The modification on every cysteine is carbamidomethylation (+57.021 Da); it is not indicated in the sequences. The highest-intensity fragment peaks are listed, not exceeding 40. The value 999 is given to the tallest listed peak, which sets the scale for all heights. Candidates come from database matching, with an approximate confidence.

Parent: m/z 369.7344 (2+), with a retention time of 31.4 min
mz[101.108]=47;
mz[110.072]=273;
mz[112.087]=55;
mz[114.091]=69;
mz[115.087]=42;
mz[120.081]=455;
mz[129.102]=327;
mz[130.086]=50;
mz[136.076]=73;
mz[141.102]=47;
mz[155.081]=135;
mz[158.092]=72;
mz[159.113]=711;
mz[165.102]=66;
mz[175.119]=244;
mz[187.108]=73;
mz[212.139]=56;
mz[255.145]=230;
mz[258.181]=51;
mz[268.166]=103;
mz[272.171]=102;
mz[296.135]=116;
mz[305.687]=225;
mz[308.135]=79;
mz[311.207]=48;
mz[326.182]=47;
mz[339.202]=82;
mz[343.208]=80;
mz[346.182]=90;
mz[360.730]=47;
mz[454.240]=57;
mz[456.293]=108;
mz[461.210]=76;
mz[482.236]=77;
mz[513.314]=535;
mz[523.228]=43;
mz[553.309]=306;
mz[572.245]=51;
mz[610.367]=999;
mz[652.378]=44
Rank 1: KPGLAPR
Est. probability: 0.99
Chemical formula: C33H59N11O8
Error: -0.8 ppm
Matched intensity: 49%
Protein match: Immunoglobulin kappa variable 3D-20 (IGKV3D-20, A0A0C4DH25)
Observed mass: 737.454 Da
Residues whose order the peaks leave open: none
What each peak is: 101.108 = a1, 112.087 = imm R-NH3, 155.081 = int PG, 158.092 = y1-NH3, 175.119 = y1, 255.145 = y2-NH3, 268.166 = int PGL, 272.171 = y2, 305.687 = y6++, 326.182 = y3-NH3, 339.202 = int PGLA, 343.208 = y3, 360.730 = prec-H2O++, 456.293 = y4, 513.314 = y5, 610.367 = y6

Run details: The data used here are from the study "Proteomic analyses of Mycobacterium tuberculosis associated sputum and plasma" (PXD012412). The study covers Mycobacterium tuberculosis and Homo sapiens. Proteomic survey of sputum and blood plasma from people with active tuberculosis, latent tuberculosis and healthy individuals, aiming to find biomarkers that distinguish infection outcomes. enzyme=trypsin. The instrument in this experiment was Q Exactive; ions were fragmented by HCD.